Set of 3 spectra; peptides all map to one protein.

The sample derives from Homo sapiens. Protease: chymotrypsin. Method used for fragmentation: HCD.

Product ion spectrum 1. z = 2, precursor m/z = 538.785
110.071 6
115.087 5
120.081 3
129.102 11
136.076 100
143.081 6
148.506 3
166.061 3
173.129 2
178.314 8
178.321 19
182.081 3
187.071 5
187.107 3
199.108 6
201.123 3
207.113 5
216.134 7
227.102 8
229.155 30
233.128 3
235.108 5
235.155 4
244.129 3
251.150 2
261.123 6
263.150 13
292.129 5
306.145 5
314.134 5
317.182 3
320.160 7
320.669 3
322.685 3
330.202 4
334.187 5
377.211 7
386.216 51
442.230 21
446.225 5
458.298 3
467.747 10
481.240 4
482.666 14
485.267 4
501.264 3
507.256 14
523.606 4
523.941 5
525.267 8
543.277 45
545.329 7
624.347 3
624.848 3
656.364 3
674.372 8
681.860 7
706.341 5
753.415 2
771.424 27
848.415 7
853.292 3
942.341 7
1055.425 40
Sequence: AAYPESKTPL
Confidence: 0.99
Also possible: n/a
Assignments:
- a2, 115.087
- imm. Y, 136.076
- b2, 143.081
- TP internal, 199.108
- AY-CO internal, 207.113
- SK internal, 216.134
- PE internal, 227.102
- y2, 229.155
- YP-CO internal, 233.128
- AY internal, 235.108
- YP internal, 261.123
- b3, 306.145
- PES internal, 314.134
- SKT internal, 317.182
- y3, 330.202
- y7-H2O++, 377.211
- y7++, 386.216
- PESK internal, 442.230
- ESKT internal, 446.225
- y4, 458.298
- y8++, 467.747
- PESKT internal, 543.277
- y5, 545.329
- y6-H2O, 656.364
- y6, 674.372
- y7-H2O, 753.415
- y7, 771.424
- b8, 848.415

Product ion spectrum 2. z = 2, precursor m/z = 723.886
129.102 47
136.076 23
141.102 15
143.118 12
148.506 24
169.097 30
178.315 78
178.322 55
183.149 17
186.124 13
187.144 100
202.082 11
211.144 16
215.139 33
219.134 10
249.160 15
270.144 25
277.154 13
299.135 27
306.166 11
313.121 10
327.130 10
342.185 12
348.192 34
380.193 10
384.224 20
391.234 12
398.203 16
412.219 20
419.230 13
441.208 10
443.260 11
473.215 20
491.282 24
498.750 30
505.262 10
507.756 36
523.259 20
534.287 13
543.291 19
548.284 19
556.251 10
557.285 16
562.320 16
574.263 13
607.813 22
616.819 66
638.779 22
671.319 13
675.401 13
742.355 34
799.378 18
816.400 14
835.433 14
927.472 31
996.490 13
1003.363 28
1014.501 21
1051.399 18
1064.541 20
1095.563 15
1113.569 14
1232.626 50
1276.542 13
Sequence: TLPATQC(+57.02)LAGKSVT
Confidence: 0.99
Also possible: n/a
Assignments:
- a2, 187.144
- b2, 215.139
- y2, 219.134
- PAT internal, 270.144
- y3, 306.166
- PATQ internal, 398.203
- QC(+57.02)LA internal, 473.215
- y5, 491.282
- y6, 562.320
- y12-H2O++, 607.813
- y12++, 616.819
- PATQC(+57.02)L internal, 671.319
- y7, 675.401
- y8, 835.433
- b10-NH3, 996.490
- y10, 1064.541
- y12, 1232.626

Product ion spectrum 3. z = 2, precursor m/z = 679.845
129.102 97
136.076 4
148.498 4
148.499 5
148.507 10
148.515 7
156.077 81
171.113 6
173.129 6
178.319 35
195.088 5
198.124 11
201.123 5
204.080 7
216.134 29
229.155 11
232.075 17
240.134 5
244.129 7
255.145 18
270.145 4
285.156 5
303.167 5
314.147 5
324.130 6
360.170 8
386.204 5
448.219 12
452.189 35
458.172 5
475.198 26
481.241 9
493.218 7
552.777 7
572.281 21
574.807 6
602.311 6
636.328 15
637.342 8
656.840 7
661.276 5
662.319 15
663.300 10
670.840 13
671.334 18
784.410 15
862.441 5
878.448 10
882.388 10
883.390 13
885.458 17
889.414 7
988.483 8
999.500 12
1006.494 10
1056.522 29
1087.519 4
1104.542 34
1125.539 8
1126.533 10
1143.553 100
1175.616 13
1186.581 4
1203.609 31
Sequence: SKSGNTFRPEVH
Confidence: 0.99
Also possible: n/a
Assignments:
- y1, 156.077
- b2-H2O, 198.124
- b2, 216.134
- y2, 255.145
- b3-H2O, 285.156
- b3, 303.167
- y4, 481.241
- b10++, 552.777
- y10++, 572.281
- b11++, 602.311
- y11++, 636.328
- y5, 637.342
- p-H2O++, 670.840
- p-NH3++, 671.334
- y6, 784.410
- b8, 878.448
- y7, 885.458
- y8, 999.500
- y9, 1056.522
- b10-NH3, 1087.519
- b10, 1104.542
- y10-H2O, 1125.539
- y10-NH3, 1126.533
- y10, 1143.553
- a11, 1175.616
- b11-NH3, 1186.581
- b11, 1203.609

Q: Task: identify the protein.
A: Immunoglobulin heavy constant alpha 1 (IGHA1, P01876).

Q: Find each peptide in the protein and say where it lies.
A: TLPATQCLAGKSVT (71-84), AAYPESKTPL (206-215), SKSGNTFRPEVH (220-231).

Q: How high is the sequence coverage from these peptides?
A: Covered: 36 of 398 residues = 9%.